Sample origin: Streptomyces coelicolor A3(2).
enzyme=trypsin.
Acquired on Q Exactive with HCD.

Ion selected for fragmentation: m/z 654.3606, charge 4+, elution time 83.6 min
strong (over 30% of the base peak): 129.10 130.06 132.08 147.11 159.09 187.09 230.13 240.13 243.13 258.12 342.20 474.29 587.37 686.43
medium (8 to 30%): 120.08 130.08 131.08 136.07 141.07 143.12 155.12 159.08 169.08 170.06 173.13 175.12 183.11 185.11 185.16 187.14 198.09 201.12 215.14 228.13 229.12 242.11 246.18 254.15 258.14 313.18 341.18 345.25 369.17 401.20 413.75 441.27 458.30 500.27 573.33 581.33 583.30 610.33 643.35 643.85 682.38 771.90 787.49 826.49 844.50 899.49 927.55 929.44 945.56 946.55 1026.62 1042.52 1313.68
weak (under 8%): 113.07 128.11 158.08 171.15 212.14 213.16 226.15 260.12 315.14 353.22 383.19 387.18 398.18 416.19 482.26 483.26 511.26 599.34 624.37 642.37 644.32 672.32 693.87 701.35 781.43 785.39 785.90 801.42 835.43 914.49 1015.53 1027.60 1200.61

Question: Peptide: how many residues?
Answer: Peptide length = 24 residues.

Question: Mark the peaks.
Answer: 147.11 (y1 +K); 246.18 (y2 +V); 345.25 (y3 +V); 173.13 (y3²⁺); 474.29 (y4 +E); 587.37 (y5 +I); 686.43 (y6 +V); 787.49 (y7 +T); 844.50 (y8 +G); 945.56 (y9 +T); 258.12 (b2 +AW); 315.14 (b3 +G); 416.19 (b4 +T); 899.49 (b8); 1027.60 (b9 +K); 643.35 (b11²⁺ +EE); 785.90 (b14²⁺ +DGI); 835.43 (b15²⁺ +V); 914.49 (b17²⁺ +TG); 129.10 (y1-H2O); 130.08 (y1-NH3); 826.49 (y8-H2O); 413.75 (y8-H2O²⁺); 927.55 (y9-H2O); 1026.62 (y10-H2O); 398.18 (b4-H2O); 511.26 (b5-H2O); 230.13 (a2); 240.13 (int(VTG-H2O)); 242.11 (int(TGT-H2O)); 258.14 (int(VTG)); 260.12 (int(TGT)); 342.20 (int(VIE)); 369.17 (int(KEE-H2O)); 387.18 (int(KEE)); 401.20 (int(GTIE)); 441.27 (int(VIEV)); 500.27 (int(IKEE)); 159.09 (imm(W))

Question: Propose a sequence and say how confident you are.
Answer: AWGTIEKIKEEDGIVTGTVIEVVK (0.99)

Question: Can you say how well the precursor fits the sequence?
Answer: Theoretical m/z = 654.3639, thus error = -5.1 ppm.

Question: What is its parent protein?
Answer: Small ribosomal subunit protein bS1 (rpsA, Q9S2K5), residues 115 to 138.

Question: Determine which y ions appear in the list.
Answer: y1, y2, y3, y4, y5, y6, y7, y8 and y9.

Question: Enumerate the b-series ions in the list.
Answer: b2, b3, b4, b8, b9, b11, b14, b15 and b17.